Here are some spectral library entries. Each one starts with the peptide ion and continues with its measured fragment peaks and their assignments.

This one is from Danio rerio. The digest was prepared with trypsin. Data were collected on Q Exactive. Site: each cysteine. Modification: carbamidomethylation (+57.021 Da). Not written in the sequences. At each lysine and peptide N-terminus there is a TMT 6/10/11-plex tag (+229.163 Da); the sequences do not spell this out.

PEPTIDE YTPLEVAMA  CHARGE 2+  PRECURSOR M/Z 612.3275
-----
102.056 / 174 <Imm-E>
102.225 / 90
104.054 / 330 <Imm-M>
159.092 / 95
221.096 / 127 <y2>
230.171 / 519 <intact tag>
393.235 / 174 <b1>
440.308 / 353
494.280 / 670 <b2>
600.340 / 515
704.418 / 355 <b4>
784.424 / 138
805.461 / 295
833.462 / 1000 <b5>
-----
Confidence: 99%